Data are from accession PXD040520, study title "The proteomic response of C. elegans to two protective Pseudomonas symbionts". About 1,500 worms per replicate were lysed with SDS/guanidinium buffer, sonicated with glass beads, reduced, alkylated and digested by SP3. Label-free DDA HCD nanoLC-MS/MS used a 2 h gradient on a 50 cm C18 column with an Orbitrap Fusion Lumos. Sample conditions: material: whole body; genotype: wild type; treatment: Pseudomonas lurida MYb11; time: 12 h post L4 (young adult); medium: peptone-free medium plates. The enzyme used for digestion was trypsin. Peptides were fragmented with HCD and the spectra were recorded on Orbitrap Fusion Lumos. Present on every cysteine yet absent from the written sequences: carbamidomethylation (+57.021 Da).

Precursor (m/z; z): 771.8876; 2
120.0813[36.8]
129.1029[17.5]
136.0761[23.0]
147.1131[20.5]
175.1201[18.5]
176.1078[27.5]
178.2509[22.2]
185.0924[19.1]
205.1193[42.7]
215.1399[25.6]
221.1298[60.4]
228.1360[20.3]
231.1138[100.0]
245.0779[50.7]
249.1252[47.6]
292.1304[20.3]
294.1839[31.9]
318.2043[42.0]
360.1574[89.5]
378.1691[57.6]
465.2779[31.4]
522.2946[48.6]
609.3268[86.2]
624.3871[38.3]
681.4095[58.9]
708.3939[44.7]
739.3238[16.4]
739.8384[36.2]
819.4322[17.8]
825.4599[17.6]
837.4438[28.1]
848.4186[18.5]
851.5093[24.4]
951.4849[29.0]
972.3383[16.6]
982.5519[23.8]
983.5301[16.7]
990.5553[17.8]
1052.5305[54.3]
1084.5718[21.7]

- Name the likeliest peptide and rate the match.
  DELTTSAGFVVEFK
Probability: 0.99
Other contenders: none found

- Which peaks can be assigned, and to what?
  - immonium F, 120.0813
- y1-H2O, 129.1029
- y1, 147.1131
- b2, 245.0779
- y2, 294.1839
- y4, 522.2946
- y7, 825.4599
- y9, 983.5301
- y10, 1084.5718

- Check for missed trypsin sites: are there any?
  No missed cleavages.